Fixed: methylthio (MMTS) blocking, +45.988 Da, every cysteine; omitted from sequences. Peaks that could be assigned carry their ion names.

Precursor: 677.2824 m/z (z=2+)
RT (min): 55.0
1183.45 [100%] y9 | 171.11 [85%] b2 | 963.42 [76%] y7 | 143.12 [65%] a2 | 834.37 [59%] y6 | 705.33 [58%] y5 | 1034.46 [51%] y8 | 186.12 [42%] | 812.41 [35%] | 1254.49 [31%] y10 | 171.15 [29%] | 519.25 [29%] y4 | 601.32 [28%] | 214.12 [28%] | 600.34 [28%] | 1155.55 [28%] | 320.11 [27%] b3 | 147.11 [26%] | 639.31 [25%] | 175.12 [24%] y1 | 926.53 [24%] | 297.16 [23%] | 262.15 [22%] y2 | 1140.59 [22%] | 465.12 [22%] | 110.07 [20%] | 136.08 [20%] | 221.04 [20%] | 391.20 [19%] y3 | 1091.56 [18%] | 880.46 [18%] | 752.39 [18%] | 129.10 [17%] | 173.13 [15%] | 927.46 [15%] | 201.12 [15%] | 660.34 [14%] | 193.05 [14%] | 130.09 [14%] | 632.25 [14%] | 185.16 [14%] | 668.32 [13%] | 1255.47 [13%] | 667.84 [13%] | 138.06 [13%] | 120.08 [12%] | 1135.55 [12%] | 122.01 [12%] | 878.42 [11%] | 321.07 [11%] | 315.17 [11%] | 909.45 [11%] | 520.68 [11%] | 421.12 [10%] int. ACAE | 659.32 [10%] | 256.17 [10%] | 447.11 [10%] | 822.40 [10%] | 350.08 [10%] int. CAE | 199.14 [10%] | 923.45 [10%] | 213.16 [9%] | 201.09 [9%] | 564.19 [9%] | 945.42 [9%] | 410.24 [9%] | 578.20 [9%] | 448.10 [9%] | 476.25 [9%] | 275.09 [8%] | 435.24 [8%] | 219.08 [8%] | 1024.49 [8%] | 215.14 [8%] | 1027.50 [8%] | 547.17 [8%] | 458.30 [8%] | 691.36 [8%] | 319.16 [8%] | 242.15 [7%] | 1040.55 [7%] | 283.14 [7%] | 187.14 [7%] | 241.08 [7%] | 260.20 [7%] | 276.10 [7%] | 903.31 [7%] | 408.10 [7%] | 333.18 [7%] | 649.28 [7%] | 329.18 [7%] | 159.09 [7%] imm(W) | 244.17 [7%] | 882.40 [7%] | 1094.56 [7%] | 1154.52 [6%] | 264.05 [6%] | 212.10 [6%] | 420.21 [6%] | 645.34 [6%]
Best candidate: VACAEEWQESR (prob. 99%)
PTMs: only the fixed ones | Calculated monoisotopic mass: 1352.5489 Da | Backbone bonds with an ion: 10 of 10 | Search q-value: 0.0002 | Measured neutral mass: 1352.550 Da

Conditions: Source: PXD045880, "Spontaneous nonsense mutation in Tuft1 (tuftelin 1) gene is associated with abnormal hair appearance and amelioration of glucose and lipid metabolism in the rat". The sample analysed here came from Rattus norvegicus. The study asks how a spontaneous nonsense mutation in the Tuft1 gene, found in the BXH6 recombinant inbred rat strain, affects glucose and lipid metabolism. Liver proteomes of four wild-type and four Tuft1 mutant BXH6 rats were compared by label-free DDA proteomics. Enzymatic digestion was performed using trypsin. The fragmentation method was HCD, and the measurements were made on Orbitrap Exploris 480.